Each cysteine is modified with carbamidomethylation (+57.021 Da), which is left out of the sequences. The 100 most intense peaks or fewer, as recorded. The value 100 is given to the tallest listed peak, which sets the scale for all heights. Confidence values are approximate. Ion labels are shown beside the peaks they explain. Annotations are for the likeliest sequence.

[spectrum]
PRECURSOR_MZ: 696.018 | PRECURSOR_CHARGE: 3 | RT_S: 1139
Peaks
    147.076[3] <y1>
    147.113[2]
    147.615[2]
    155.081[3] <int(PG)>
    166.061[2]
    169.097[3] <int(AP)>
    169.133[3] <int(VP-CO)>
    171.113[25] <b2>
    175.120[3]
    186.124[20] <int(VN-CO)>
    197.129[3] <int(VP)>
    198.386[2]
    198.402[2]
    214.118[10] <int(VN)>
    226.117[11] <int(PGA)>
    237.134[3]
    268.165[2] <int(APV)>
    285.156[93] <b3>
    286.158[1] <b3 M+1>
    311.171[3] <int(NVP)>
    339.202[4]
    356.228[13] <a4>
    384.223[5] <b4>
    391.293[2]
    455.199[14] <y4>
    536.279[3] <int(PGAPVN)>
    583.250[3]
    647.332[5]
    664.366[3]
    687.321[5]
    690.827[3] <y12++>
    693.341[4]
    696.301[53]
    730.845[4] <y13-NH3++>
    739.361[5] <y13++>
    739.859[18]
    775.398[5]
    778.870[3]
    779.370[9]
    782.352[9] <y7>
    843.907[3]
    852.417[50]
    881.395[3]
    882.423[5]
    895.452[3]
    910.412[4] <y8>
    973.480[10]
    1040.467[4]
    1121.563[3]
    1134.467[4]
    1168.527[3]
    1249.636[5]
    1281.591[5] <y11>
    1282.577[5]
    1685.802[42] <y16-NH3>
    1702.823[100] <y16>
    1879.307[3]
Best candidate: AVNVPGAPVNKEQAQQHGNQ [99%]
Modifications: none
Theoretical neutral mass: 2085.0352 Da
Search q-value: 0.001
Protein's organism: Sordaria macrospora
Peptide ends: one end was not made by the enzyme
Order not fixed by the main ion series: A1-V2, P5-A7, N10-E12, A14-Q16, H17-N19

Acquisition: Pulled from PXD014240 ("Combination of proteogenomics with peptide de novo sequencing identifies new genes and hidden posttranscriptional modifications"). The biological material was derived from Sordaria macrospora. Sample details: strain: R19027 (wild type); genotype: wild type; genome: PRJNA391581; material: mycelium; time: 7 days; medium: BMM liquid medium; method: trypsin digestion, pH 8. The peptides result from digestion with trypsin.